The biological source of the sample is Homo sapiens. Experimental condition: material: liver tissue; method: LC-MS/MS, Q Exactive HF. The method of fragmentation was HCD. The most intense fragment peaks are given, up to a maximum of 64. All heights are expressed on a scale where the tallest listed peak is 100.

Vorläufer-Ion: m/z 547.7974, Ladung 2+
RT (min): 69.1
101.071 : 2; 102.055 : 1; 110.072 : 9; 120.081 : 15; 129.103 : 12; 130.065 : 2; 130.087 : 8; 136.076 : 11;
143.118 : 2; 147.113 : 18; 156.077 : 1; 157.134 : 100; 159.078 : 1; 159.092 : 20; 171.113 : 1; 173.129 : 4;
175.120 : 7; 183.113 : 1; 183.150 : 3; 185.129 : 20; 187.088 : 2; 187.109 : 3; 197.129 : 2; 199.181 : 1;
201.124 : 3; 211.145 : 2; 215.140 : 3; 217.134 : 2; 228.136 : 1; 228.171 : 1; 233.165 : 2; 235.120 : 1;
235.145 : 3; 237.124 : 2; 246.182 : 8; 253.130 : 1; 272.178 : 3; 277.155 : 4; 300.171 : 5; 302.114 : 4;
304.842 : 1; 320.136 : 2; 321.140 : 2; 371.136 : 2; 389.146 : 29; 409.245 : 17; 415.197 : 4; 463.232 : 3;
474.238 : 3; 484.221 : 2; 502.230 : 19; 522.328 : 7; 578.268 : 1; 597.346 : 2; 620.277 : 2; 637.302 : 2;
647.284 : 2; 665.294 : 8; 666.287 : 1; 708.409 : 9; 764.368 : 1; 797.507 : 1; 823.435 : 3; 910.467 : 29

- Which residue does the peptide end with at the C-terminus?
  K = lysine.

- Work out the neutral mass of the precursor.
  Multiplying (m/z − 1.00728) by 2 gives a neutral mass of 1093.580 Da.

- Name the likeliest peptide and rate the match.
  AISDWLYVK - 0.99

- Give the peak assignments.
  129.10 is y1-H2O | 130.09 is y1-NH3 | 136.08 is imm Y | 147.11 is y1 | 157.13 is a2 | 159.09 is imm W | 173.13 is int IS-CO | 183.11 is int IS-H2O | 185.13 is b2 | 201.12 is int IS | 228.17 is y2-H2O | 246.18 is y2 | 272.18 is int WL-CO | 277.16 is int LY | 300.17 is int WL | 302.11 is int DW | 371.14 is int SDW-H2O | 389.15 is int SDW | 409.25 is y3 | 415.20 is int DWL | 463.23 is int WLY | 502.23 is int ISDW | 522.33 is y4 | 708.41 is y5 | 823.44 is y6 | 910.47 is y7

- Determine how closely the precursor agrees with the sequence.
  Taking 547.7977 as the calculated m/z, the error equals -0.5 ppm.

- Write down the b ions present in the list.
  b2.

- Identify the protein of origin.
  Flavin-containing monooxygenase 3 (FMO3, P31513), residues 250 to 258.

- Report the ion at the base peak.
  Peak m/z 157.134 -> a2: the first 2 residues (AI), charge 1+, minus CO.